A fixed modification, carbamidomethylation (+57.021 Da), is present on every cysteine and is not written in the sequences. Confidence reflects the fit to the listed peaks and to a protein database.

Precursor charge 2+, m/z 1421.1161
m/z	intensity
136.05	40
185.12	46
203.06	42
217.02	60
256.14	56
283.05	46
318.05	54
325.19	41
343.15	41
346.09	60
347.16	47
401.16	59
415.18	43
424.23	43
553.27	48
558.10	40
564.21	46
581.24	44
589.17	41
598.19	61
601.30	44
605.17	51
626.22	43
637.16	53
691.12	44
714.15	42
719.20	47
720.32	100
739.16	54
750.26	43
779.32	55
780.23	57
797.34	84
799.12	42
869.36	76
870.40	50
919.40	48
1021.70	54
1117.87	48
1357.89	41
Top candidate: MSVTEGDCSSLASECAGYFDTVIAAIS
Conf.: tentative
Alternatives: none in contention
Annotation: 136.05 -> imm(Y) | 318.05 -> b3 | 401.16 -> b4-H2O | 605.17 -> b6 | 720.32 -> b7

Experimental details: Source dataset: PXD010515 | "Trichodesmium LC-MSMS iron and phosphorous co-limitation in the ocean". Derived from Trichodesmium erythraeum IMS101. Conditions of this sample: strain: IMS101. Protease for the digest: trypsin. Data acquired on Orbitrap Fusion. Fragment tolerance: 0.5 m/z.